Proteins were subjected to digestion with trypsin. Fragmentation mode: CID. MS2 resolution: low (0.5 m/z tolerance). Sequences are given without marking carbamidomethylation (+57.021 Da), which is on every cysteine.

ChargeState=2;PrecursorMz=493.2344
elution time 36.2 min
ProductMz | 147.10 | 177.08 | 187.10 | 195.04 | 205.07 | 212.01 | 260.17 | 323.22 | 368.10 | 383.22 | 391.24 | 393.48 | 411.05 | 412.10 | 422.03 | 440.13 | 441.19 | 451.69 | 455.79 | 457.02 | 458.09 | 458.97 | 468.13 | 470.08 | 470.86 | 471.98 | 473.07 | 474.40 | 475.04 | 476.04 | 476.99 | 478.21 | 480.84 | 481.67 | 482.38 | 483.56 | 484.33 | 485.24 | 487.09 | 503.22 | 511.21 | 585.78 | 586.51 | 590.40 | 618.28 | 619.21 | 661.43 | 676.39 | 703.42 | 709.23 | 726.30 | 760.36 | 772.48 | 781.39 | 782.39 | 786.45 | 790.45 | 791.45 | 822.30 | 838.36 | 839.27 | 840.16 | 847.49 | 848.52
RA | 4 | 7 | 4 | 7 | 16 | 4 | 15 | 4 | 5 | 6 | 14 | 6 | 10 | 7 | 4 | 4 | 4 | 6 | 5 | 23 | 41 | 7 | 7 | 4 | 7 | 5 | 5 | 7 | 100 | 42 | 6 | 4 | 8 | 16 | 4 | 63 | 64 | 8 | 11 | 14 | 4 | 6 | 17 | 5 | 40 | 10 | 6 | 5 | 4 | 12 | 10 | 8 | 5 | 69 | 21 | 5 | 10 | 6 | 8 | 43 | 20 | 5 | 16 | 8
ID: FGYDNEIK
Est. probability: 99%
Modifications: none
Theoretical neutral mass: 984.4553 Da
Error: -1.0 ppm
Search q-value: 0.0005
Measured neutral mass: 984.454 Da
Order not shown by the fragments: N5-E6
Peaks accounted for:
y1	147.10
a2	177.08
b2-H2O	187.10
b2	205.07
y2	260.17
b3	368.10
y6(2+)	391.24
parent-H2O(2+)	484.33
y4	503.22
y5	618.28
y5 13C	619.21
b6-NH3	709.23
b6	726.30
y6	781.39
y6 13C	782.39
b7-NH3	822.30
y7	838.36